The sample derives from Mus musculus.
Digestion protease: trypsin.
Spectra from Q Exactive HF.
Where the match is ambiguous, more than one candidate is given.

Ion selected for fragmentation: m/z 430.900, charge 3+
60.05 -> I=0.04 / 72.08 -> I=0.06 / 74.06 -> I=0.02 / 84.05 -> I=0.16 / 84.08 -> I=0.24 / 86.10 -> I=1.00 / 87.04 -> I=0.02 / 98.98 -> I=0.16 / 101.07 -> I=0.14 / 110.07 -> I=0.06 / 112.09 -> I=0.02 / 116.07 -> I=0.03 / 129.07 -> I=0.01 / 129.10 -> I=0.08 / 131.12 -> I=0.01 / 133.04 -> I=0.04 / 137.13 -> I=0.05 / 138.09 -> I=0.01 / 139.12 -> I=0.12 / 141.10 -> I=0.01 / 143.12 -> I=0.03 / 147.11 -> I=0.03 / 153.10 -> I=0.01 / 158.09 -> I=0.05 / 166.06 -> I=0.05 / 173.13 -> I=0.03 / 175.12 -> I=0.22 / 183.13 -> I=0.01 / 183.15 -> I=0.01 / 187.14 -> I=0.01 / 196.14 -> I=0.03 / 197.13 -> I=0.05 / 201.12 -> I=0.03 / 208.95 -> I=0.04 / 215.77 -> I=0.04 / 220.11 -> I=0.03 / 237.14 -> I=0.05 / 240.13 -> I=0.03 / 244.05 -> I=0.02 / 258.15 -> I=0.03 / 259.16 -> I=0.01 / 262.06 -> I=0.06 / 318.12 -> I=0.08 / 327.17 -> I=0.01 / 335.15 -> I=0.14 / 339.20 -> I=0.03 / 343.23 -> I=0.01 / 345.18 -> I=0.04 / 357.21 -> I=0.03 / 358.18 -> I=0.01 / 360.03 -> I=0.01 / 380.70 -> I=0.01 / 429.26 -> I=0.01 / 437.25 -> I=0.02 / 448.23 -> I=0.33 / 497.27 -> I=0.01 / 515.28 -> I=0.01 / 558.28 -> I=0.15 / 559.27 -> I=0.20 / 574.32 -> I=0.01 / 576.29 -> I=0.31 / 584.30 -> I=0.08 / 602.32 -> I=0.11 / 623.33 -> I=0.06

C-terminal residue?
Arginine, symbol R.

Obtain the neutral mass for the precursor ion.
It is 1289.678 Da, since (m/z − 1.00728) × 3 gives that value.

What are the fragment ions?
{"175.12": "y(1)", "335.15": "y(2)", "448.23": "y(3)", "576.29": "y(4)", "258.15": "b(2)", "357.21": "b(3)", "515.28": "b(5)", "602.32": "b(6)", "158.09": "y(1)-NH3", "318.12": "y(2)-NH3", "558.28": "y(4)-H2O", "559.27": "y(4)-NH3", "240.13": "b(2)-H2O", "339.20": "b(3)-H2O", "497.27": "b(5)-H2O", "584.30": "b(6)-H2O", "574.32": "a(6)", "173.13": "VT-CO internal", "201.12": "VT internal", "345.18": "VTGS internal", "60.05": "Imm-S", "72.08": "Imm-V", "74.06": "Imm-T", "84.05": "Imm-E-H2O", "84.08": "Imm-K-NH3", "86.10": "Imm-L/I", "101.07": "Imm-Q", "112.09": "Imm-R-NH3", "133.04": "Imm-C(cam)"}

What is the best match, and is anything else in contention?
KEVTGSIQLC(cam)R
ID confidence: firm